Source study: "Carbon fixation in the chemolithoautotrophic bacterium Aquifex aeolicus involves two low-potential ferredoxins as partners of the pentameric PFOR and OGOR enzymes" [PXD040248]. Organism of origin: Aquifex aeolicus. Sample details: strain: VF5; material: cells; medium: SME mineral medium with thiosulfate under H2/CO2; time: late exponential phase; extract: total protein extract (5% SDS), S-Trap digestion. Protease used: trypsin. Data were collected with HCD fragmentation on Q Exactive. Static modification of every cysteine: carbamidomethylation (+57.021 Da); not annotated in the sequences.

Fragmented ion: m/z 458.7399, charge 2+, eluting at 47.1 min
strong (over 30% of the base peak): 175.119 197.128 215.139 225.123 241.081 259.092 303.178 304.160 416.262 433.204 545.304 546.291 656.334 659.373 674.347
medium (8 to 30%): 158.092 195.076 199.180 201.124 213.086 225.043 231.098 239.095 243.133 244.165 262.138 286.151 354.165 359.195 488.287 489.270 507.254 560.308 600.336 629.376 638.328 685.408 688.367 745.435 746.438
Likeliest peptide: ELEELQR - 99%
Chemical formula: C38H65N11O15
Precursor mass error: -1.0 ppm
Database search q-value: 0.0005
Protein: Ribonuclease Y (rny, O67622)
Residues: 178-184
Neutral mass: 915.465 Da
Peak identities: y1+ = 175.119, y2+ = 303.178, y3+ = 416.262, y4+ = 545.304, y5+ = 674.347, b2+ = 243.133, y1-NH3+ = 158.092, y2-NH3+ = 286.151, y5-H2O+ = 656.334, b2-H2O+ = 225.123, b3-H2O+ = 354.165, a2+ = 215.139, int. EE-CO = 231.098, int. EE-H2O = 241.081, int. EE = 259.092